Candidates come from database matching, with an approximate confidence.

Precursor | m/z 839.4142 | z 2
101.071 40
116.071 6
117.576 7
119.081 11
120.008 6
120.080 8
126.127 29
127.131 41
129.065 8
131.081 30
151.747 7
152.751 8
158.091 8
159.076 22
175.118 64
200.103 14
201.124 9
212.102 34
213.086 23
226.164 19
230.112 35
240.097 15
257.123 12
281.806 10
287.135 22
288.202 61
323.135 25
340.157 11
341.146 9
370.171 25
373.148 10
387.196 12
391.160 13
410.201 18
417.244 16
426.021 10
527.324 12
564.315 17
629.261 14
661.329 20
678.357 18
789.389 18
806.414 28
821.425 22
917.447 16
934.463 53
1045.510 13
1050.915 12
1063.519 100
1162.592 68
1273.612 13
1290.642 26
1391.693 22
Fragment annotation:
175.118,y1+ +R
288.202,y2+ +I
417.244,y3+ +E
564.315,y4+ +F
678.357,y5+ +N
806.414,y6+ +Q
934.463,y7+ +Q
1063.519,y8+ +E
1162.592,y9+ +V
1290.642,y10+ +Q
1391.693,y11+ +T
159.076,b2+ +SA
287.135,b3+ +Q
158.091,y1-NH3+
661.329,y5-NH3+
789.389,y6-NH3+
917.447,y7-NH3+
1045.510,y8-H2O+
1273.612,y10-NH3+
370.171,b4-H2O+
131.081,a2+
200.103,internal-AQ
212.102,internal-QT-H2O
230.112,internal-QT
257.123,internal-QQ
373.148,internal-NFE-H2O
391.160,internal-NFE
101.071,imm Q
120.080,imm F
ID: SAQTQVEQQNFEIR, probability 99%
Modified residues: none | Calculated monoisotopic mass: 1676.8118 Da | Bond coverage: 12 of 13 | Source protein: Protein translocase subunit SecA (secA, A0AA45L3H3) | Residues whose order the peaks leave open: S1-A2

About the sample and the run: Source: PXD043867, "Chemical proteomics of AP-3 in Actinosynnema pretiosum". The sample was taken from Actinosynnema pretiosum. Conditions of this sample: strain: ATCC 31280; material: mycelium cell lysate; genotype: wild type; extract: photoaffinity probe pull-down, streptavidin enrichment; tmt mix: dead-YNE control probe (126) and QG-YNE AP-3 probe (127). The proteins had been digested by trypsin. Run on Orbitrap Fusion Lumos, fragmented with HCD.